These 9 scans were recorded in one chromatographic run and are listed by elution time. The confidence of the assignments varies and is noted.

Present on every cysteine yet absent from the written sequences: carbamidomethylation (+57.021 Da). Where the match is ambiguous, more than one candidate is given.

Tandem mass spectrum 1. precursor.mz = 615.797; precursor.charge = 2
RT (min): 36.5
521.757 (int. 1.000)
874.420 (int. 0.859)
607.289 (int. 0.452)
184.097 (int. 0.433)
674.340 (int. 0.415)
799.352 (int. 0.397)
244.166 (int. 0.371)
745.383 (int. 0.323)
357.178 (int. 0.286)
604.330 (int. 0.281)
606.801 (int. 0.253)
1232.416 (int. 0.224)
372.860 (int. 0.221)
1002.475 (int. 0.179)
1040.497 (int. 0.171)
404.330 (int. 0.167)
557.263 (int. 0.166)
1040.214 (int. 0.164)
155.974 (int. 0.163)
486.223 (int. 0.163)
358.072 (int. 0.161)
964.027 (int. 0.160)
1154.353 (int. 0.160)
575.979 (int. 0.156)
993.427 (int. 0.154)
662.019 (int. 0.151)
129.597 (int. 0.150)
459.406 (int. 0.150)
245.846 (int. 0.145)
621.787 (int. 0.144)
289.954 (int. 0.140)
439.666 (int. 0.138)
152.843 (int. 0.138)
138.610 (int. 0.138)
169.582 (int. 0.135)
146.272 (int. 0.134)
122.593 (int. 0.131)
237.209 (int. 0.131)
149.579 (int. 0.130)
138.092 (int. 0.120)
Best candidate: K[Succinyl]QEAPAEETK [90%]
Molecular formula: C51H83N13O22
Explained intensity: 32%
Labelled peaks:
  674.340 y6
  745.383 y7
  874.420 y8
  1002.475 y9
  357.178 b2
  486.223 b3
  557.263 b4
  606.801 p-H2O^2
  607.289 p-NH3^2

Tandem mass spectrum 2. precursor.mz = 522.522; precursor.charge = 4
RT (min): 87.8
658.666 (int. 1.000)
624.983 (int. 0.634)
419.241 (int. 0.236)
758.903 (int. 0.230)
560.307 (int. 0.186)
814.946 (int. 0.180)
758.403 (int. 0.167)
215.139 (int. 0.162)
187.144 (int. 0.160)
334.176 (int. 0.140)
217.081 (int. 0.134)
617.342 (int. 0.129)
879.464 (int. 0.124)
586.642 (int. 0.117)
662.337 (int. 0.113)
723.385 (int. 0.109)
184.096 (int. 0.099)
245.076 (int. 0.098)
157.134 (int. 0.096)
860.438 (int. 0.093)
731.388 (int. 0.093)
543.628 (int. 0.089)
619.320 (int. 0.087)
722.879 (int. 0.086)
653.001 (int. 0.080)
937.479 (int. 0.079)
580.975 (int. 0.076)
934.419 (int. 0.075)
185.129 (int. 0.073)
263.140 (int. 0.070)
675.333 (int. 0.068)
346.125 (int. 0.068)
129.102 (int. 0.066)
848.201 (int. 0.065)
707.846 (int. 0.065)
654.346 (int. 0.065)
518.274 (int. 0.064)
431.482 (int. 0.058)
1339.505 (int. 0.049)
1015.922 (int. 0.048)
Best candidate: ITDEIAHLKYK[Succinyl]DPQSTK [50%] or ITDEIAHLK[Succinyl]YKDPQSTK [45%]
Localization is not certain.
Labelled peaks for the leading candidate:
  560.307 y5
  675.333 y6
  654.346 y10^2
  722.879 y11^2
  758.403 y12^2
  814.946 y13^2
  543.628 y13^3
  879.464 y14^2
  586.642 y14^3
  624.983 y15^3
  658.666 y16^3
  215.139 b2
  129.102 y1-H2O
  187.144 a2
  518.274 p-NH3^4
  157.134 internal IA-CO
  185.129 internal IA
  217.081 internal TD
  245.076 internal DE
  346.125 internal TDE
  723.385 y11^2 13C
  758.903 y12^2 13C

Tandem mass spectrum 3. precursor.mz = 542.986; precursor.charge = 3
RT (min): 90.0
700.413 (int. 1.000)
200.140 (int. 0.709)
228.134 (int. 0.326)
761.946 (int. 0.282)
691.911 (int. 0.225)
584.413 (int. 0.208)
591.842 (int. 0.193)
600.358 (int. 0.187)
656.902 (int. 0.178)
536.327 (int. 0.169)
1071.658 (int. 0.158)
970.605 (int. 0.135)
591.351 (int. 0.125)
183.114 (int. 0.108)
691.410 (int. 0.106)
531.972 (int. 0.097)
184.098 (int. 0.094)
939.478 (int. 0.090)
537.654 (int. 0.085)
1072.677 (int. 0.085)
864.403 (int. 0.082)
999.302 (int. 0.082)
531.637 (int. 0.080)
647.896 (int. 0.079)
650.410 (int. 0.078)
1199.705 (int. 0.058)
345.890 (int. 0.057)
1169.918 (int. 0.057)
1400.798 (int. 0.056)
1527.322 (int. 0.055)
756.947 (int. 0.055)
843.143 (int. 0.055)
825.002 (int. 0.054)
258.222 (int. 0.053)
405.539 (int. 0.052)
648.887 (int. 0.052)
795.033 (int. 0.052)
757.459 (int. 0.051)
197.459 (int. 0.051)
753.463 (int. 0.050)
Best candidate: NLSLQTGTK[Succinyl]PVLKK [95%]
Molecular formula: C72H127N19O23
Explained intensity: 68%
Labelled peaks:
  584.413 y5
  970.605 y8
  1071.658 y9
  536.327 y9^2
  1199.705 y10
  600.358 y10^2
  656.902 y11^2
  700.413 y12^2
  756.947 y13^2
  228.134 b2
  591.351 y10-H2O^2
  591.842 y10-NH3^2
  647.896 y11-H2O^2
  691.410 y12-H2O^2
  691.911 y12-NH3^2
  200.140 a2

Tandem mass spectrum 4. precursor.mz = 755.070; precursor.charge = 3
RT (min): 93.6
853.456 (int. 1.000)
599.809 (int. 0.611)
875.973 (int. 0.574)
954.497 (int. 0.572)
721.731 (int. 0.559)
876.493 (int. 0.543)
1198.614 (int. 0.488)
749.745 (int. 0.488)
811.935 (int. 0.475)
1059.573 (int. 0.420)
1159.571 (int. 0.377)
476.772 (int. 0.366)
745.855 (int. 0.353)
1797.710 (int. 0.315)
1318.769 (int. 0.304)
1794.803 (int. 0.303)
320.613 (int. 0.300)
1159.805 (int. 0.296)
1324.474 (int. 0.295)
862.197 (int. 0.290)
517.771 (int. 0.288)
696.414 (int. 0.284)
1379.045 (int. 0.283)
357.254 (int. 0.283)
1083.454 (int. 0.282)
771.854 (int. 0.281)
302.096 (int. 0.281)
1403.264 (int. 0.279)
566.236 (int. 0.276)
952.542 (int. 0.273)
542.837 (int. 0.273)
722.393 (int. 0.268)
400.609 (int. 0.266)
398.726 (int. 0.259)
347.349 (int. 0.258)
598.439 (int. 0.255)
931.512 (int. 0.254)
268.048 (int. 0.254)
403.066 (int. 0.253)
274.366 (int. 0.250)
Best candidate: GNLK[Succinyl]KGEELEIVGHNSTPLK [75%] or GNLKK[Succinyl]GEELEIVGHNSTPLK [10%]
Localization is not certain.
Labelled peaks for the leading candidate:
  357.254 y3
  398.726 y7^2
  853.456 y8
  952.542 y9
  476.772 y9^2
  811.935 y15^2
  875.973 y16^2
  1198.614 b10
  599.809 b10^2

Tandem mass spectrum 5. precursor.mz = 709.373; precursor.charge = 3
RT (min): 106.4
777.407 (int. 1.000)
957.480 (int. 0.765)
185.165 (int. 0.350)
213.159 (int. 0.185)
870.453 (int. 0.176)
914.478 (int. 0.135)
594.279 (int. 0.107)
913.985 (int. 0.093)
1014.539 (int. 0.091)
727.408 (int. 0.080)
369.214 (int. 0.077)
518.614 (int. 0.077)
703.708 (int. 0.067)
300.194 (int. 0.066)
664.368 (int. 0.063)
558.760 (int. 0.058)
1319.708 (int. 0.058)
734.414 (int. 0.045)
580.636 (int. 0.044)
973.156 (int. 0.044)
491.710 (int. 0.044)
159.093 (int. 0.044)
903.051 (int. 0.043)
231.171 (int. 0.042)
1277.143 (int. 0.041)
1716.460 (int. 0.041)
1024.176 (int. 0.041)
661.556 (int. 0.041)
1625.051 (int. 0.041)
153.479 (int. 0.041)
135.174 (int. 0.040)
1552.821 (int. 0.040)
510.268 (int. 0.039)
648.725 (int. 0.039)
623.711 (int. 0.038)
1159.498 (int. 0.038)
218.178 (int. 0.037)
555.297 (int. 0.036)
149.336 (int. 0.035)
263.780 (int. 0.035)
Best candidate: VLSSWPEGFEVHKNLK[Succinyl]R [55%] or VLSSWPEGFEVHK[Succinyl]NLKR [30%]
Localization is not certain.
Labelled peaks for the leading candidate:
  664.368 y10^2
  777.407 y12^2
  870.453 y13^2
  957.480 y15^2
  213.159 b2
  300.194 b3
  369.214 b4-H2O
  555.297 b5-H2O
  185.165 a2
  703.708 p-NH3^3
  159.093 Imm-W

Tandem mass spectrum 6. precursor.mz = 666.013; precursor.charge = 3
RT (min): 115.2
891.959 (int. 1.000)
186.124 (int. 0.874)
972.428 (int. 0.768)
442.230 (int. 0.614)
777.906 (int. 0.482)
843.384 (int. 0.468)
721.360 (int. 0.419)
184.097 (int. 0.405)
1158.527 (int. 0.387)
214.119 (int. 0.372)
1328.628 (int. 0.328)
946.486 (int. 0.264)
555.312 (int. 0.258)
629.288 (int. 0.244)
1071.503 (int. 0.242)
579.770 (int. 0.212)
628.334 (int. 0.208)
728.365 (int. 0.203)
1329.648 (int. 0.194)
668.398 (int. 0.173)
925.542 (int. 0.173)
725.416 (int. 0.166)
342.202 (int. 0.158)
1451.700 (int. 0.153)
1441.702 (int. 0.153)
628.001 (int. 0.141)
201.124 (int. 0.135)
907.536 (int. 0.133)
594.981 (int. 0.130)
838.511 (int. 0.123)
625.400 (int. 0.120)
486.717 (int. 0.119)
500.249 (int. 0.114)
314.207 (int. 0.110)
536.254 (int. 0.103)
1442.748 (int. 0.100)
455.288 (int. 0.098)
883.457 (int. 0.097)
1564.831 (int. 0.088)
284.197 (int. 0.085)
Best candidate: NVK[Succinyl]LIGLSVEDVESHEK [99%]
Molecular formula: C86H142N22O32
Explained intensity: 86%
Labelled peaks:
  500.249 y4
  629.288 y5
  728.365 y6
  843.384 y7
  972.428 y8
  486.717 y8^2
  1071.503 y9
  536.254 y9^2
  1158.527 y10
  579.770 y10^2
  1328.628 y12
  1441.702 y13
  721.360 y13^2
  777.906 y14^2
  891.959 y15^2
  628.001 y16^3
  214.119 b2
  442.230 b3
  555.312 b4
  668.398 b5
  725.416 b6
  838.511 b7
  925.542 b8
  883.457 y15-NH3^2
  907.536 b8-H2O
  186.124 a2
  201.124 internal LS
  284.197 internal LIG
  314.207 internal K[Succinyl]L-CO
  342.202 internal K[Succinyl]L
  455.288 internal K[Succinyl]LI
  628.334 y16^3 13C

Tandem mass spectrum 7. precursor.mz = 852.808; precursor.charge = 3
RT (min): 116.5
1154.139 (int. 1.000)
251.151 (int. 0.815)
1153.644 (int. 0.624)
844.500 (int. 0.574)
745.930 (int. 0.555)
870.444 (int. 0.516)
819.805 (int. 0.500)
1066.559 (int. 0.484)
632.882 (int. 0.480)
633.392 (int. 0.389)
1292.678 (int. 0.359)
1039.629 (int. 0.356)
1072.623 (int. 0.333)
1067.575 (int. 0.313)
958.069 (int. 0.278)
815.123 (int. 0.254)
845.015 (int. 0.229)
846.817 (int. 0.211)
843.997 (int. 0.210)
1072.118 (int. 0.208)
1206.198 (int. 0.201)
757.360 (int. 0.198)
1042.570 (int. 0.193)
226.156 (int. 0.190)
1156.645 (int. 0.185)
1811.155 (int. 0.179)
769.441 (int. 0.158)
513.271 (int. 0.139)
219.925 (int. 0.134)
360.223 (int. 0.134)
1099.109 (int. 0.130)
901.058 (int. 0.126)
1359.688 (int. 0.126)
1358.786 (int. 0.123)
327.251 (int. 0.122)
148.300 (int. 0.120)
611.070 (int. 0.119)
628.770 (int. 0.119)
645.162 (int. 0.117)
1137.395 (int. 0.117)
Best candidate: LHYK[Succinyl]DIPVPEPKPNEILINVK [90%]
Molecular formula: C119H190N28O34
Explained intensity: 65%
Labelled peaks:
  360.223 y3
  1039.629 y9
  632.882 y11^2
  745.930 y13^2
  843.997 y15^2
  958.069 y17^2
  1072.118 y18^2
  1153.644 y19^2
  815.123 y20^3
  251.151 b2
  757.360 b5
  870.444 b6
  1066.559 b8
  1292.678 b10
  1042.570 b17^2
  1099.109 b18^2
  846.817 p-H2O^3
  226.156 internal PK
  1072.623 y18^2 13C
  1154.139 y19^2 13C

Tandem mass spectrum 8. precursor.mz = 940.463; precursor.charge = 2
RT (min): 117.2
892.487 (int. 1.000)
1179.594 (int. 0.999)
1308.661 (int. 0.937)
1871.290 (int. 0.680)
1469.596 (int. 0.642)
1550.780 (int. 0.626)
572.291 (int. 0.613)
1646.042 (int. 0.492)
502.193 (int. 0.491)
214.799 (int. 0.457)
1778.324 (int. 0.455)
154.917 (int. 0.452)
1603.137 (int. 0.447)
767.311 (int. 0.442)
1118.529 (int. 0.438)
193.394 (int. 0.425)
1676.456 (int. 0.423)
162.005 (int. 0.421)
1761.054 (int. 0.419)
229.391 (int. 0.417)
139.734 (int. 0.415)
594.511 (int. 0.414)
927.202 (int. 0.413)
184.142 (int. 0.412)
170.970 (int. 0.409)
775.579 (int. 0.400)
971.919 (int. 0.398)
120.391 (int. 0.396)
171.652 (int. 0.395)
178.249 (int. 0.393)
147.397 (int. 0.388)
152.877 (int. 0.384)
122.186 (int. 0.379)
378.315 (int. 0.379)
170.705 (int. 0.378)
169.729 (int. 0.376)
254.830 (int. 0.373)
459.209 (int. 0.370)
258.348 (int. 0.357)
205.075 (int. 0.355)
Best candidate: ETVELESEAFELKQK[Succinyl] [30%]
Labelled peaks:
  892.487 y6
  1179.594 y9
  1550.780 y12
  459.209 b4
  572.291 b5

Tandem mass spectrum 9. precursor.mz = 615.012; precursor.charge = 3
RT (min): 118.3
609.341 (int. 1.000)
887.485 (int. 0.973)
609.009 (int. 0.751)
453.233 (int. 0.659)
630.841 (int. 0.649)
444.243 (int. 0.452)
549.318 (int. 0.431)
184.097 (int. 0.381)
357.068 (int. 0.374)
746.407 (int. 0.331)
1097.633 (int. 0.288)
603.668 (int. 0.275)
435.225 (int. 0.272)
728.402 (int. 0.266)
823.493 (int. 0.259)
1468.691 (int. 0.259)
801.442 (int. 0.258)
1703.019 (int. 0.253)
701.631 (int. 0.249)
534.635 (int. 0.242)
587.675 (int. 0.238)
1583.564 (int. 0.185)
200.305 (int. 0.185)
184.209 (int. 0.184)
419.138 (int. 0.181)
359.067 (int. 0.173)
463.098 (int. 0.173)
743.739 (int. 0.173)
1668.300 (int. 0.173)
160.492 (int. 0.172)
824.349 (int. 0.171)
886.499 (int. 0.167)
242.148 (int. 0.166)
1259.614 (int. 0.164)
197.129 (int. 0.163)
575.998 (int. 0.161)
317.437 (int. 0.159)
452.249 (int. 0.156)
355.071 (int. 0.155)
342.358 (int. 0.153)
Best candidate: QLK[Succinyl]IYPLPHM[Oxidation]FIVK [90%]
Molecular formula: C89H139N19O21S
Explained intensity: 53%
Labelled peaks:
  887.485 y7
  444.243 y7^2
  1097.633 y9
  549.318 y9^2
  630.841 y10^2
  801.442 y12^2
  242.148 b2
  746.407 b5
  452.249 b3-H2O
  453.233 b3-NH3
  728.402 b5-H2O
  609.009 p-H2O^3
  609.341 p-NH3^3

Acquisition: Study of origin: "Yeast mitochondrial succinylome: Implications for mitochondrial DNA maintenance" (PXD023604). This sample is of Saccharomyces cerevisiae origin. Sample details: material: mitochondria (mitoplasts); genotype: wild type; extract: anti-succinyllysine enrichment. Proteolysis: trypsin. Instrument = LTQ Orbitrap Elite; fragmentation = HCD.